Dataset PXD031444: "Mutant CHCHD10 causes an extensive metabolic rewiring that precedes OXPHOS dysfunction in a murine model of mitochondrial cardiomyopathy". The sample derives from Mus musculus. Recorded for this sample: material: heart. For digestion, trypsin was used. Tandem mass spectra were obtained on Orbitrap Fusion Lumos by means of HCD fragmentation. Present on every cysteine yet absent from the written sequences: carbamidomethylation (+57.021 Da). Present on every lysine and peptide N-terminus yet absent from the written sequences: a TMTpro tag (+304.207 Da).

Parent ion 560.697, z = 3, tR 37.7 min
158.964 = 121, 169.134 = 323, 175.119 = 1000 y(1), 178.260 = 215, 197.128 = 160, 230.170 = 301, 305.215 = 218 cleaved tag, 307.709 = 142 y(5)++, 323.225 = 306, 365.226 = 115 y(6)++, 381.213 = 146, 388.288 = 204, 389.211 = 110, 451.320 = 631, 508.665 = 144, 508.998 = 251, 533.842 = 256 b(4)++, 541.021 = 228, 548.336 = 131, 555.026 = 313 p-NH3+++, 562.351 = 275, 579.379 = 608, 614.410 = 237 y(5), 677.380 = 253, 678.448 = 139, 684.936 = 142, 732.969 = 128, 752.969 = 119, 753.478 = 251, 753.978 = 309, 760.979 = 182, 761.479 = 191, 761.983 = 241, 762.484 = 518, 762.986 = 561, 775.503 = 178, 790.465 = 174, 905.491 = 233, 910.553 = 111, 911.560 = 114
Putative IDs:
1. KLTDIGIRR: strong
Modified residues: only the fixed ones
Formula: C62[13C]14H136N18[15N]4O19
Explained intensity: 22%
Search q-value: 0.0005
Stretches of unproven order: K1-T3, I5-R8